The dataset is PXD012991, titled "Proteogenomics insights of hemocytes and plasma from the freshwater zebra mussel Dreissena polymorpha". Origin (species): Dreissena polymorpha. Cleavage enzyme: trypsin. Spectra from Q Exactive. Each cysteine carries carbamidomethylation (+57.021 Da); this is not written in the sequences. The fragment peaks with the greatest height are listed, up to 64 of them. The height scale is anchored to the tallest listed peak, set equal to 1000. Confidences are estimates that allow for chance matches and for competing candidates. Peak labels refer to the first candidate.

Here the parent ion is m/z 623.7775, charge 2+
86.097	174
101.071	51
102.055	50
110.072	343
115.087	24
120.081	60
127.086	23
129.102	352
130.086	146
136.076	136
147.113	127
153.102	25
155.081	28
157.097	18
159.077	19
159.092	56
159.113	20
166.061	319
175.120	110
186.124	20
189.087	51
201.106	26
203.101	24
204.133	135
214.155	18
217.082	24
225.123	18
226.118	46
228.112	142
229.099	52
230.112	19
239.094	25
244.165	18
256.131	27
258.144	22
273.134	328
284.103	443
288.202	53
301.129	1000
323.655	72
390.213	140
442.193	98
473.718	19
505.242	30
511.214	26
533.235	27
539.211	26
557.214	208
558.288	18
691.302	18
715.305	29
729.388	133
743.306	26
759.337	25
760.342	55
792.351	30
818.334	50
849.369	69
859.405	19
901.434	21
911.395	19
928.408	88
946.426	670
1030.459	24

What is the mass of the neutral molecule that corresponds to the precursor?
1245.540 Da, i.e. (m/z − 1.00728) × 2.

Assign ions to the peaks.
147.11 y1 | 204.13 y2 | 390.21 y3 | 505.24 y4 | 691.30 y6 | 792.35 y7 | 849.37 y8 | 946.43 y9 | 473.72 y9^2 | 301.13 b2 | 129.10 y1-H2O | 130.09 y1-NH3 | 186.12 y2-H2O | 928.41 y9-H2O | 533.24 y10-H2O^2 | 273.13 a2 | 127.09 internal-PG-CO | 155.08 internal-PG | 159.08 internal-GT | 256.13 internal-PGT | 442.19 internal-PGTGE | 102.06 imm(E) | 110.07 imm(H) | 136.08 imm(Y) | 159.09 imm(W)

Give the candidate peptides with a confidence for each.
YHPGTGEDWGK (confident)

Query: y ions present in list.
y1, y2, y3, y4, y6, y7, y8 and y9.

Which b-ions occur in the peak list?
b2.

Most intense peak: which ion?
m/z 301.129 is assigned as b2, that is, the first 2 residues (YH), charge 1+.